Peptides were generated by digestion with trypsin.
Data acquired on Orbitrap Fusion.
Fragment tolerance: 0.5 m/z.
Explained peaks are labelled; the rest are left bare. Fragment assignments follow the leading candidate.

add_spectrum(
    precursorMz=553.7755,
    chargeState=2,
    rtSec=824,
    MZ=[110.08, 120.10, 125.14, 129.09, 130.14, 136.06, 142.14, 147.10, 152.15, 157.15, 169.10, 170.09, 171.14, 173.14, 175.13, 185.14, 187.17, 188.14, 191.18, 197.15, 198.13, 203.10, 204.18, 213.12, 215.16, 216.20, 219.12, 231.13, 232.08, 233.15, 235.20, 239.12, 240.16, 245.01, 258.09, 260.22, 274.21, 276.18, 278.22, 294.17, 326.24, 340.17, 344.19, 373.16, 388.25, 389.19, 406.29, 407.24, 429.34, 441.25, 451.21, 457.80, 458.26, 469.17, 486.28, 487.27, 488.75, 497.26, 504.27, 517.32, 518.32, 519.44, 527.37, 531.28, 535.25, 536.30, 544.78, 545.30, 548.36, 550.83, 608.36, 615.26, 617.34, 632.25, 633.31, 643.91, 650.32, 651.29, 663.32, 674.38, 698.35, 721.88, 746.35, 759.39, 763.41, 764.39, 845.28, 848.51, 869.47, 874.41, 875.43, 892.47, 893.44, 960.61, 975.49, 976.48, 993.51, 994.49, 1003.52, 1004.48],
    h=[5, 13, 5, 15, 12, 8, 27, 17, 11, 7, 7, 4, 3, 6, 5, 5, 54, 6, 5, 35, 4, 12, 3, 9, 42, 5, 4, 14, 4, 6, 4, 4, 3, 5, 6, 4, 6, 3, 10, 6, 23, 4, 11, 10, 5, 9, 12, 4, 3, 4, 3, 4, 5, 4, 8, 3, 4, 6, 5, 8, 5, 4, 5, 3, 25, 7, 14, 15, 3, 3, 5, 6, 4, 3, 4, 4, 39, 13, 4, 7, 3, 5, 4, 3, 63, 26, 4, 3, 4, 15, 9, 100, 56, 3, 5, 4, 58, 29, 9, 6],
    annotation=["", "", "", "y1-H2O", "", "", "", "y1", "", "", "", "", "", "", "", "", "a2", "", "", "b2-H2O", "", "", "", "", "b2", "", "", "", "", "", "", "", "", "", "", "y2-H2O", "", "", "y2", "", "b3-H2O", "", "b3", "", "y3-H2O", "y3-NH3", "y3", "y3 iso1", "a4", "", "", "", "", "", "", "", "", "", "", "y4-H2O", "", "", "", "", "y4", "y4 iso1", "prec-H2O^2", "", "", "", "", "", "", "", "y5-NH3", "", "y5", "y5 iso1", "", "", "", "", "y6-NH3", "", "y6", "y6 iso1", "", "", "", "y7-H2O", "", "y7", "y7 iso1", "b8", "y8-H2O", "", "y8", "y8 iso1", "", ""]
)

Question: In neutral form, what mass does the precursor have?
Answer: Computed: 1105.536 Da. Method: (m/z − 1.00728) × 2.

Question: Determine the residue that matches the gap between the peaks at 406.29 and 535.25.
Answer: For a gap of 128.96, the match is glutamate (E), with residue mass 129.04.

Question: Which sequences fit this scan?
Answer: LTELDEQMK, probability 99%

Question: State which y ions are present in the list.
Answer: y1, y2, y3, y4, y5, y6, y7 and y8.

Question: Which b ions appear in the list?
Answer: b2, b3 and b8.